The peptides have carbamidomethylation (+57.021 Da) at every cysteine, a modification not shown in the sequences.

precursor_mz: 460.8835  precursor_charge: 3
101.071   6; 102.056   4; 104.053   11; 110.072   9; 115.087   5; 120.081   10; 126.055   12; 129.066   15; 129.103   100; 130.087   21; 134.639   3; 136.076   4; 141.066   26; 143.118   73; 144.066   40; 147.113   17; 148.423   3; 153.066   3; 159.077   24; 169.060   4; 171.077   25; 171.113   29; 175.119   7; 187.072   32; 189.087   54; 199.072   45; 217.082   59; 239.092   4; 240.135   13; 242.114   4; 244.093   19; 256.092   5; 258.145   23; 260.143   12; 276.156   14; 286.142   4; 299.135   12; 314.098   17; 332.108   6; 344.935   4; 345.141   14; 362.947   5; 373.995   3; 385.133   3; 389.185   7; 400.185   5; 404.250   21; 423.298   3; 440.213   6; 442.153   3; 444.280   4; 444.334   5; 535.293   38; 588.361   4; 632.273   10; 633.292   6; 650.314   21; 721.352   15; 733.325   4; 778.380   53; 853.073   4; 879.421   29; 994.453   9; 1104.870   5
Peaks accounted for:
102.056	Imm-E
104.053	Imm-M
129.103	y1-18
130.087	y1-17
143.118	a2
147.113	y1
171.113	b2
244.093	internal-GAD
258.145	a3
276.156	y2
286.142	b3
314.098	internal-DTD-18
332.108	internal-DTD
345.141	internal-DTGA
389.185	internal-MKE
404.250	y3
440.213	y8^2
535.293	y4
632.273	y12-18^2
633.292	y5-17
650.314	y5
721.352	y6
778.380	y7
879.421	y8
994.453	y9
First choice: VADTDTGADMKEK
Estimated confidence: near certain, 99%
Elemental formula: C55H93N15O24S; Monoisotopic mass: 1379.6239 Da; Precursor error: +3.5 ppm; Intensity explained: 54%; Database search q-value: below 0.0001; Protein match: Fructose-1,6-bisphosphatase class 3 (HMPREF9195_00893, A0AA87NTV5); Residues the ladder does not order: V1-A2

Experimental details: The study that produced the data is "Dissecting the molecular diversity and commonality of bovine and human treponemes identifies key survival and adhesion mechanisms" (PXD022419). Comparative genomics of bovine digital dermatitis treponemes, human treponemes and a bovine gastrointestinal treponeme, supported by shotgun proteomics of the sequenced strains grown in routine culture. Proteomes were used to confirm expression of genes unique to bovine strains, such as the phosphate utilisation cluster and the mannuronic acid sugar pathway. Conditions of this sample: material: cell pellet. Proteins were cut into peptides with trypsin. Spectra from Q Exactive.